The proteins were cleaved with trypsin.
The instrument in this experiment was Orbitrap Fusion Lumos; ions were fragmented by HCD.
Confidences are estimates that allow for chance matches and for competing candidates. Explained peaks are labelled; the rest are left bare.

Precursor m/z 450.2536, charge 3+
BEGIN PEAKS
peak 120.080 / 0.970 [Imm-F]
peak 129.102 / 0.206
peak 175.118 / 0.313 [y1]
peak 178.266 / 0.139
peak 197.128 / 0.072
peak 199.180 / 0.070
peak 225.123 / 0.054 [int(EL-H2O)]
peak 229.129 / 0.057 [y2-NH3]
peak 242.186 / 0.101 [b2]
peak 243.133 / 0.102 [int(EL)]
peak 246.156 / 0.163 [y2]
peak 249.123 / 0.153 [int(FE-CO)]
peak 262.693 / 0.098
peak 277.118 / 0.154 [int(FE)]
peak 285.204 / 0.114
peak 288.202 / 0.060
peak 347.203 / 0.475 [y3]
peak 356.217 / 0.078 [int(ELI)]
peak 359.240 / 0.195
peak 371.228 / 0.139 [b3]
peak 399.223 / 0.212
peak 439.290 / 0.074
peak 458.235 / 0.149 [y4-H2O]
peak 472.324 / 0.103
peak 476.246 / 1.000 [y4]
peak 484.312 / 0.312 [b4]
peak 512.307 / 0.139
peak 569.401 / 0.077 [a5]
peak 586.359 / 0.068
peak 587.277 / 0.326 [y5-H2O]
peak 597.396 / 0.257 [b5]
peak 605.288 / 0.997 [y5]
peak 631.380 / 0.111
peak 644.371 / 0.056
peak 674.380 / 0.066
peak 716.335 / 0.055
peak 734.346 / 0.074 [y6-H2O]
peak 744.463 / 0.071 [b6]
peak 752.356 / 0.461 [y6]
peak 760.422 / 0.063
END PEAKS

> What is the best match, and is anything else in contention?
LKELIFEETAR
How sure: 0.99

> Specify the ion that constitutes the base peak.
m/z 476.246, ion y4, the last 4 residues (ETAR), charge 1+.

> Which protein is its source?
Mitogen-activated protein kinase (MAPK1, A0A2I3LQV7, Papio anubis), residues 343 to 353.

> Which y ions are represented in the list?
y1, y2, y3, y4, y5 and y6.

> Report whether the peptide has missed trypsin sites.
1 in total, after K2.